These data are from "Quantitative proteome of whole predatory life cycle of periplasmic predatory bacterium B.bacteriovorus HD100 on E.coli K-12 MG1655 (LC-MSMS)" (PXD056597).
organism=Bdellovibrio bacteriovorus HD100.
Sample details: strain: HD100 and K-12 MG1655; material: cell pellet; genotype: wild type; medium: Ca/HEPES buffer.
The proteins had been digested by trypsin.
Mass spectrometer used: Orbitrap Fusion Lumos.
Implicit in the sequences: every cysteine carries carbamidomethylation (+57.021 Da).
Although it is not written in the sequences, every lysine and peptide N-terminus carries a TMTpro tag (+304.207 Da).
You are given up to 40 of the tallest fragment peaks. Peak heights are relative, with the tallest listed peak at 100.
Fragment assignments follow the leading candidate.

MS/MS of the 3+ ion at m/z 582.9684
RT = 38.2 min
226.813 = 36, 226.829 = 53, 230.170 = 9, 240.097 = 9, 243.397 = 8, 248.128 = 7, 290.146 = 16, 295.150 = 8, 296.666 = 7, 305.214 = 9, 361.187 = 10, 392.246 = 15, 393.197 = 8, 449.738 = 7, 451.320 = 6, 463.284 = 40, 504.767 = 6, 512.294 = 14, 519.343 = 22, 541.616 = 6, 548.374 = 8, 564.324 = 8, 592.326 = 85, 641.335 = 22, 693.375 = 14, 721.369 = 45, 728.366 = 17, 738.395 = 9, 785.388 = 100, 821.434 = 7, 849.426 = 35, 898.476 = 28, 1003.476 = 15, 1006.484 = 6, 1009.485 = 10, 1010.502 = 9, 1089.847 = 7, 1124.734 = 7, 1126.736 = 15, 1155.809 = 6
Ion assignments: y4 at 512.29; y5 at 641.34; y6 at 728.37; y7 at 785.39; y7++ at 393.20; y8 at 898.48; y8++ at 449.74; b1 at 392.25; b2 at 463.28; b3 at 592.33; b4 at 721.37; b5 at 849.43; y2-NH3 at 295.15; y9-H2O++ at 504.77; a4 at 693.38; a5 at 821.43; whole tag at 305.21
Interpretation: SAEEQLGSETVHR (99%)
Modified residues: only the fixed ones
Theoretical neutral mass: 1745.8869 Da
Error: -2.0 ppm
Intensity explained: 61%
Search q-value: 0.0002
Protein match: Uncharacterized protein (Bd0192, Q6MRA0)
Position in protein: 170-182
Taxon: Bdellovibrio bacteriovorus
Precursor neutral mass: 1745.883 Da
Order not fixed by the main ion series: T10-R13